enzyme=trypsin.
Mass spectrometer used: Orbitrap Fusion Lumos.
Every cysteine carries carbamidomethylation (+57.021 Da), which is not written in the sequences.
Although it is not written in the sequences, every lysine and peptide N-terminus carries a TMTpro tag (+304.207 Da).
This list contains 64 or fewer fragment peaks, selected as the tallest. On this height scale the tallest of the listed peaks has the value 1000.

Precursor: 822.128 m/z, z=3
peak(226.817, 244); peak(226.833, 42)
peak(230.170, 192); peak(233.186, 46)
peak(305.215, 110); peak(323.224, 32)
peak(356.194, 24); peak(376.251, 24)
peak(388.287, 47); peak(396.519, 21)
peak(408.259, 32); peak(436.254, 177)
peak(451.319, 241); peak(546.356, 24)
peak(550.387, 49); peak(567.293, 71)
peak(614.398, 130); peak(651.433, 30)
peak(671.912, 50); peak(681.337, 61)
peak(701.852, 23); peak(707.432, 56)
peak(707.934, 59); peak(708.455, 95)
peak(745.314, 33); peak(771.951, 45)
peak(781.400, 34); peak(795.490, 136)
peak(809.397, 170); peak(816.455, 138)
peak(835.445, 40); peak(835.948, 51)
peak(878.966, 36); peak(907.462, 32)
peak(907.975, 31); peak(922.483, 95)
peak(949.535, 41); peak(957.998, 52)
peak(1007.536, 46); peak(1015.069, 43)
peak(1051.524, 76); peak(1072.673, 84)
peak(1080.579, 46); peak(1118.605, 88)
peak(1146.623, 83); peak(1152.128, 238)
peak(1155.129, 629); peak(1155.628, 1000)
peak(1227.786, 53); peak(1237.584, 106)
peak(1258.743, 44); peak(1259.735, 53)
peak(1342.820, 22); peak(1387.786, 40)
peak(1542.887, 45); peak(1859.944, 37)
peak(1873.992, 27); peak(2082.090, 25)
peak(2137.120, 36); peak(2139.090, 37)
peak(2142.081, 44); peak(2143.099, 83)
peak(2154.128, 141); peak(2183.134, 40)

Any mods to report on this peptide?
No.

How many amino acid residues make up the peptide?
It has 14 residues.

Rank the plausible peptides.
MMNQIEADKSGTVK (99%)

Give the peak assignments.
305.215 (intact tag); 356.194 (internal NQI); 408.259 (a1); 436.254 (b1); 451.319 (y1); 550.387 (y2); 567.293 (b2); 614.398 (y6++); 651.433 (y3); 671.912 (y7++); 681.337 (b3); 707.432 (y8++); 707.934 (y8++ iso1); 708.455 (y4); 771.951 (y9++); 781.400 (a4); 795.490 (y5); 809.397 (b4); 816.455 (parent-NH3+++); 835.445 (b9++); 835.948 (b9++ iso1); 878.966 (b10++); 907.462 (b11++); 922.483 (b5); 949.535 (y12++); 957.998 (b12++); 1007.536 (b13++); 1015.069 (y13++); 1051.524 (b6); 1227.786 (y6); 1237.584 (b8); 1342.820 (y7); 1542.887 (y9)

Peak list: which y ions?
y1, y2, y3, y4, y5, y6, y7, y8, y9, y12 and y13.

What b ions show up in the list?
b1, b2, b3, b4, b5, b6, b8, b9, b10, b11, b12 and b13.